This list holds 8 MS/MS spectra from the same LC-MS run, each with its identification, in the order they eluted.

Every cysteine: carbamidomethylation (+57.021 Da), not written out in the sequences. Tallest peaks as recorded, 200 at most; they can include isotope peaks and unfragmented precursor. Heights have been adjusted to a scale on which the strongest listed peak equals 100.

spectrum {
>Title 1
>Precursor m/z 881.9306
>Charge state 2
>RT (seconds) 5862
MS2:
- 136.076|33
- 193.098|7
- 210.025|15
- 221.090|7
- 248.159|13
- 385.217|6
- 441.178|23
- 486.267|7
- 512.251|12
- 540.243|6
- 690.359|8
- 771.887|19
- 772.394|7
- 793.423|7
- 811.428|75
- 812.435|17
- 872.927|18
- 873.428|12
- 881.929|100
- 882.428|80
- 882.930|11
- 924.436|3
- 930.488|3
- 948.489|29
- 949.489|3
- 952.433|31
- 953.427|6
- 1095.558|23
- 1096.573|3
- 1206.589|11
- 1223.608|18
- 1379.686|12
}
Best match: GYYGVQFHPEVTHTK (confident)
Elemental formula: C82H115N21O23 | Protein: GMP synthase [glutamine-hydrolyzing] (guaA, Q88P21) | Organism: Pseudomonas putida | Order not shown by the fragments: G1-Y2, P9-V11, T14-K15
Peak annotations: 136.076 imm(Y), 193.098 a2, 221.090 b2, 248.159 y2, 385.217 y3, 441.178 b4, 486.267 y4, 512.251 a5, 540.243 b5, 690.359 y12++, 771.887 y13++, 772.394 y13++ 13C, 793.423 y7-H2O, 811.428 y7, 812.435 y7 13C, 872.927 parent-H2O++, 873.428 parent-H2O++ 13C, 881.929 parent++, 882.428 parent++ 13C, 882.930 parent++ 13C2, 924.436 a8, 930.488 y8-H2O, 948.489 y8, 949.489 y8 13C, 952.433 b8, 1095.558 y9, 1206.589 y10-NH3, 1223.608 y10, 1379.686 y12

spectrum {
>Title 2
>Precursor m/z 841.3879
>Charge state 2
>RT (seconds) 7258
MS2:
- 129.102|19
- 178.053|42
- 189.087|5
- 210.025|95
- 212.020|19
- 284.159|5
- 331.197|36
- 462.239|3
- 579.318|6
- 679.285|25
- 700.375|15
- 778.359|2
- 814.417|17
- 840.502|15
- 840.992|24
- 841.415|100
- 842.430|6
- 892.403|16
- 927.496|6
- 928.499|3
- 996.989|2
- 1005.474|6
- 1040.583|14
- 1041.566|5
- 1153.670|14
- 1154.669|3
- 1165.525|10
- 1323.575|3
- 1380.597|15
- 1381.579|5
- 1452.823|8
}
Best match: STLGGTCLNVGCMPSK (confident)
Elemental formula: C67H116N20O24S3 | Order not shown by the fragments: S1-T2, G5-T6, G11-C12, P14-K16
Peak annotations: 129.102 y1-H2O, 189.087 b2, 284.159 b3-H2O, 331.197 y3, 462.239 y4, 679.285 y6, 778.359 y7, 892.403 y8, 1005.474 y9, 1165.525 y10, 1323.575 y12, 1380.597 y13
Probable second peptide in the scan: KVAEVILLNPQQATR (2+, m/z 840.49): 700.375 y6, 814.417 y7, 927.496 y8, 1040.583 y9, 1153.670 y10, 1452.823 y13

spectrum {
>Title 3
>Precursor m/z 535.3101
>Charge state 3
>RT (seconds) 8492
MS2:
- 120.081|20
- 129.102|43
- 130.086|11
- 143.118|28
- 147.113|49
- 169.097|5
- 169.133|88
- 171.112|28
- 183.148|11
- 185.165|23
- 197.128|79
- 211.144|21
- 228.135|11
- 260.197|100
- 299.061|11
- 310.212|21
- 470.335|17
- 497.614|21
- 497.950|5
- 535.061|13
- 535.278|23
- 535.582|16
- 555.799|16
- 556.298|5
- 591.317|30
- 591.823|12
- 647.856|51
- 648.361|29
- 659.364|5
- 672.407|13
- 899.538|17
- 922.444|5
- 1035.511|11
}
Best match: IPVIASGGIHNLGDIK (fairly confident)
Elemental formula: C72H122N20O21 | Protein: 1-(5-phosphoribosyl)-5-[(5-phosphoribosylamino)methylideneamino] imidazole-4-carboxamide isomerase (hisA, Q88R42) | Organism: Pseudomonas putida | Order not shown by the fragments: S6-D14
Peak annotations: 129.102 y1-H2O, 130.086 y1-NH3, 143.118 internal-GI-CO, 147.113 y1, 169.133 internal-PV-CO, 171.112 internal-GI, 183.148 a2, 197.128 internal-PV, 211.144 b2, 228.135 internal-NL, 260.197 y2, 310.212 b3, 497.614 y15+++, 497.950 y15+++ 13C, 555.799 y11++, 556.298 y11++ 13C, 591.317 y12++, 591.823 y12++ 13C, 647.856 y13++, 648.361 y13++ 13C

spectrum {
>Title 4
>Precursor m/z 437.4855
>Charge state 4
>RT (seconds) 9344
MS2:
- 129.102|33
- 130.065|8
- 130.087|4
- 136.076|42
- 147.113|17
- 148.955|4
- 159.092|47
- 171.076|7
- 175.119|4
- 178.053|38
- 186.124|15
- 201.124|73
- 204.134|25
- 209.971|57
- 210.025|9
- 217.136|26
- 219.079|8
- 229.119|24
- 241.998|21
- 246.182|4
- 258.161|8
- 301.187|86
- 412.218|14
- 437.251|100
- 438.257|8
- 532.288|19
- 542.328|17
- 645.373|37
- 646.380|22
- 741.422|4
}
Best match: GKGSVEYWVAQIQPGK (fairly confident)
Elemental formula: C80H123N21O23 | Protein: Large ribosomal subunit protein uL16 (rplP, Q88QM8) | Organism: Pseudomonas putida | Order not shown by the fragments: G1-K2, G3-V9, A10-Q11, I12-Q13
Peak annotations: 129.102 y1-H2O, 130.087 y1-NH3, 136.076 imm(Y), 147.113 y1, 159.092 imm(W), 186.124 b2, 201.124 internal-VE-CO, 204.134 y2, 229.119 internal-VE, 301.187 y3, 412.218 b5-NH3, 542.328 y5, 741.422 y7

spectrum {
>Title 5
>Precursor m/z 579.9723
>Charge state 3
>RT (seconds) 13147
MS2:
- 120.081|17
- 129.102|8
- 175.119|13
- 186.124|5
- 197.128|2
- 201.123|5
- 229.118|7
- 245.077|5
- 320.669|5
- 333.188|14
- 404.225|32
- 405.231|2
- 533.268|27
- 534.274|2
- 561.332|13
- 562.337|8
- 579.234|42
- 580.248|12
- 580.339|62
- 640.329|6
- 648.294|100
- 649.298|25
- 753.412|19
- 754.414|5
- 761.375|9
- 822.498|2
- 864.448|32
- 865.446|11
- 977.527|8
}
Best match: [-17.0265]-QLPDKAIDLIDEAASR (fairly confident)
Elemental formula: C75H124N20O27 | Protein: Chaperone protein ClpB (clpB, Q88Q71) | Organism: Pseudomonas putida | Order not shown by the fragments: Q1-D8, A14-S15
Peak annotations: 175.119 y1, 197.128 a2, 201.123 internal-ID-CO, 229.118 internal-ID, 245.077 internal-DE, 333.188 y3, 404.225 y4, 405.231 y4 13C, 533.268 y5, 534.274 y5 13C, 640.329 internal-PDKAID, 648.294 y6, 649.298 y6 13C, 761.375 y7, 864.448 b8, 865.446 b8 13C, 977.527 b9

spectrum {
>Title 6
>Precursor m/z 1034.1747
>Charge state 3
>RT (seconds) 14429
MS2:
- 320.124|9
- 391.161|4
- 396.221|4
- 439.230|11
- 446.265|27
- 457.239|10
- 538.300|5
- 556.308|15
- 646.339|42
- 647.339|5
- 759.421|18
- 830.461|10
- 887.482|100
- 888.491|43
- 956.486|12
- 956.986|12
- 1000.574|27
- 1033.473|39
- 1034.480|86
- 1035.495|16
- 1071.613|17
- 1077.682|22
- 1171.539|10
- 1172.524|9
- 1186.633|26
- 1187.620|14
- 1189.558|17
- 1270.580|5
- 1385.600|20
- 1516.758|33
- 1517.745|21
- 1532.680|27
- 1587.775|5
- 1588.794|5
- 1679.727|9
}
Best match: GLNTAVGDEGGFAPNLASNEDALGAIAEAVEK (fairly confident)
Elemental formula: C132H210N36O50 | Protein: Enolase (eno, Q88MF9) | Organism: Pseudomonas putida | Order not shown by the fragments: G1-A5, G7-A13, P14-L16, S18-E20, A27-E28, A29-K32
Peak annotations: 391.161 internal-EGGF, 396.221 internal-APNL, 439.230 b5-H2O, 446.265 y4, 457.239 b5, 538.300 b6-H2O, 556.308 b6, 646.339 y6, 647.339 y6 13C, 759.421 y7, 830.461 y8, 887.482 y9, 888.491 y9 13C, 956.486 y19++, 956.986 y19++ 13C, 1000.574 y10, 1071.613 y11, 1171.539 b13-H2O, 1172.524 b13-NH3, 1186.633 y12, 1189.558 b13, 1516.758 y15, 1587.775 y16

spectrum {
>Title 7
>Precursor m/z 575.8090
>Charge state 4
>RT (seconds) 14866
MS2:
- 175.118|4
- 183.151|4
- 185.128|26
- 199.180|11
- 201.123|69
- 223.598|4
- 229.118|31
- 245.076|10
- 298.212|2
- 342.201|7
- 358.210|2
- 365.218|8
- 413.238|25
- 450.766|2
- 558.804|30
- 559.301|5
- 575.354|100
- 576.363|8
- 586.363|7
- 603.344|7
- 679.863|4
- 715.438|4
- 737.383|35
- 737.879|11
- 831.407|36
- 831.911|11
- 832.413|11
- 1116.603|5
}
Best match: DIIAILGMDELSEADKQLVAR (confident)
Elemental formula: C99H170N26O34S | Protein: ATP synthase subunit beta (atpD, Q88BX4) | Organism: Pseudomonas putida | Order not shown by the fragments: D1-I2, G7-M8, E10-L11, S12-E13, A14-K16, Q17-A20
Peak annotations: 175.118 y1, 185.128 internal-IA, 201.123 a2, 229.118 b2, 245.076 internal-DE, 298.212 internal-IIA, 342.201 b3, 413.238 b4, 450.766 y8++, 558.804 y10++, 559.301 y10++ 13C, 586.363 y5, 679.863 y12++, 737.383 y13++, 737.879 y13++ 13C, 831.407 y15++, 831.911 y15++ 13C, 832.413 y15++ 13C2, 1116.603 y10

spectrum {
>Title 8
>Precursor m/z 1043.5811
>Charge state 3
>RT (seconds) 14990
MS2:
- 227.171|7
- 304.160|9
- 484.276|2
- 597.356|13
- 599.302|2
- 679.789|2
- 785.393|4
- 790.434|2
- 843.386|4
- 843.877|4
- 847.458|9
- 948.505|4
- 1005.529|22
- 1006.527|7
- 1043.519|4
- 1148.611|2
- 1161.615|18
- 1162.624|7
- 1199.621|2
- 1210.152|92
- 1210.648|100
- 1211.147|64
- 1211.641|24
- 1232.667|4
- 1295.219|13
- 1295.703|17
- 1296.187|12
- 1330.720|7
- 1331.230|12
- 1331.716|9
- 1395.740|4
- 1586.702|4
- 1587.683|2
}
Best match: LLLEAGIPEGVLQLLPGRGETVGAGLVGDER (fairly confident)
Elemental formula: C138H234N38O44 | Protein: Bifunctional protein PutA (putA, Q88D80) | Organism: Pseudomonas putida | Order not shown by the fragments: L3-E4, E9-L15, P16-D29, E30-R31
Peak annotations: 227.171 b2, 304.160 y2, 597.356 b6, 785.393 y16++, 1161.615 y23++, 1210.152 y24++, 1210.648 y24++ 13C, 1211.147 y24++ 13C2, 1211.641 y24++ 13C3, 1295.219 y26++, 1330.720 y27++, 1331.230 y27++ 13C

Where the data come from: Sample: Pseudomonas putida KT2440. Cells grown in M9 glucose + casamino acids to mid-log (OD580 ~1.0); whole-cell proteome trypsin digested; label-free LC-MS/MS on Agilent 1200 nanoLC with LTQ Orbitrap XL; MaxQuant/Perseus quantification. The protease here was trypsin. The mass spectrometer used for acquisition was LTQ Orbitrap XL.